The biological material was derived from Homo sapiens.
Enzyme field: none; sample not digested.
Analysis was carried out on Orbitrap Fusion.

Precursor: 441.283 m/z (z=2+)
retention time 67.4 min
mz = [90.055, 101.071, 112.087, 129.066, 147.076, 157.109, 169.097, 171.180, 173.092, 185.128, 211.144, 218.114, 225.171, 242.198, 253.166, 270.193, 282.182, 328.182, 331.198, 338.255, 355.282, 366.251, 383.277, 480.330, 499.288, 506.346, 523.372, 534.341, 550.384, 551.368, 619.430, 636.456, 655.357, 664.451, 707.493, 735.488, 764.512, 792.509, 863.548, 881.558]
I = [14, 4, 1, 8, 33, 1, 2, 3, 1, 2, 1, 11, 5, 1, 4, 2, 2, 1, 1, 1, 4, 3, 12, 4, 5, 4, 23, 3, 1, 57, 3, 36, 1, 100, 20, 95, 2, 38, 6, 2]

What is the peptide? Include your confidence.
RLLPALAGA (prob. 99%)

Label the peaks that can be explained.
* 90.06 = y1+
* 112.09 = R-NH3 immonium
* 129.07 = y2-H2O+
* 147.08 = y2+
* 169.10 = int(PA)
* 185.13 = int(AL)
* 211.14 = int(LP)
* 218.11 = y3+
* 242.20 = a2+
* 253.17 = b2-NH3+
* 270.19 = b2+
* 282.18 = int(LPA)
* 331.20 = y4+
* 355.28 = a3+
* 366.25 = b3-NH3+
* 383.28 = b3+
* 480.33 = b4+
* 499.29 = y6+
* 523.37 = a5+
* 534.34 = b5-NH3+
* 551.37 = b5+
* 636.46 = a6+
* 664.45 = b6+
* 707.49 = a7+
* 735.49 = b7+
* 764.51 = a8+
* 792.51 = b8+
* 881.56 = p+